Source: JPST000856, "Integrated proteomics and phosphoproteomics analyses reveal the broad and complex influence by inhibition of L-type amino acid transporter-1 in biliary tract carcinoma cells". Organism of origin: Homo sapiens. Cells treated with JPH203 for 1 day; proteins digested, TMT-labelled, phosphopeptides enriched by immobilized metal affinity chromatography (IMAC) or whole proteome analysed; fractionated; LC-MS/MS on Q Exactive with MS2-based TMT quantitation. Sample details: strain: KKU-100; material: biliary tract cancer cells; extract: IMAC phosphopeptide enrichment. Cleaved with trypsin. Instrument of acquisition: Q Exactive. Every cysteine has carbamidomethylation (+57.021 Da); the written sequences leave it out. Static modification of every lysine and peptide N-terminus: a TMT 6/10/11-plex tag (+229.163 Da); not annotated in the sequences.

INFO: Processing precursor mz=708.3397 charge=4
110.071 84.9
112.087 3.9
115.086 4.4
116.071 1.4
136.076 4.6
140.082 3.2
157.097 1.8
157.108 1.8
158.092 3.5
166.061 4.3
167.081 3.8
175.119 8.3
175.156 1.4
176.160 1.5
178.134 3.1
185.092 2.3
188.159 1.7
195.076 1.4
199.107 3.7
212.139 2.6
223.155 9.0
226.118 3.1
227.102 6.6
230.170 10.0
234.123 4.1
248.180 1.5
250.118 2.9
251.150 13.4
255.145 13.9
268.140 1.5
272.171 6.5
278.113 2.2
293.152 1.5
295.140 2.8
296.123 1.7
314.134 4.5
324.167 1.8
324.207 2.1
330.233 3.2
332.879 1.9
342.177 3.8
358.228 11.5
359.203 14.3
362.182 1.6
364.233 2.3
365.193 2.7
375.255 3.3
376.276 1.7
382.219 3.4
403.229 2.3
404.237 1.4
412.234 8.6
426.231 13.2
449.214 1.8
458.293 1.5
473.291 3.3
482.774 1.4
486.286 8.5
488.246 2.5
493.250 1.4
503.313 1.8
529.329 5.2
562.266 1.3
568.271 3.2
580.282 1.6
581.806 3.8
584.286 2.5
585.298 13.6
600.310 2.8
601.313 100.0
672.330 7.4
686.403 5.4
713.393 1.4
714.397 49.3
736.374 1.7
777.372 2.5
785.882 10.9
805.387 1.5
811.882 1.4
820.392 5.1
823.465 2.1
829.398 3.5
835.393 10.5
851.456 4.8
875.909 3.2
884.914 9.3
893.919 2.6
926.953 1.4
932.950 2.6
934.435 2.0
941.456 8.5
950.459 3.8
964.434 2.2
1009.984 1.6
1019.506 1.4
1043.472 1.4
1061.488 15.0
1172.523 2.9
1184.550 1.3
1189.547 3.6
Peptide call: QQDLHLES[Phospho]PQRQPEYSPESPR
Conf.: very high, 99%
Mods: phosphorylation on S8 | Formula: C115[13C]4H186N34[15N]O43P | Mass error: +0.4 ppm | Matched intensity: 82% | Protein: Coiled-coil domain-containing protein 86 (CCDC86, Q9H6F5) | Species: Homo sapiens | Residues whose order the peaks leave open: E7-S8, P9-R11
Peak labels:
601.31  b3
110.07  immonium H
714.40  b4
1061.49  y9
359.20  y3
255.15  y2-NH3
585.30  y5
251.15  internal LH
426.23  b5 2+
358.23  b1
785.88  y13 2+
835.39  y7
230.17  intact tag
884.91  y15-H3PO4 2+
223.16  internal LH-CO
941.46  y16-H3PO4 2+
486.29  b2
175.12  y1
672.33  y6
227.10  internal PE
272.17  y2
686.40  a4
820.39  y14-H3PO4 2+
851.46  b5
136.08  immonium Y
314.13  internal SPE
112.09  immonium R-NH3
167.08  internal SP-H2O
581.81  b8-H3PO4 2+
342.18  y3-NH3
199.11  internal PE-CO
1189.55  y10
158.09  y1-NH3
382.22  internal PQR
330.23  a1
568.27  y5-NH3
226.12  internal PQ
1172.52  y10-NH3
488.25  y4
584.29  b3-NH3
777.37  y13-NH3 2+
185.09  internal SP
364.23  internal LHL
964.43  y8
823.47  a5
157.11  y1-H2O
157.10  internal SP-CO
736.37  internal PQRQPE
296.12  internal SPE-H2O
1009.98  y17-H3PO4 2+
293.15  y5 2+
458.29  a2
482.77  b6 2+
1043.47  y9-H2O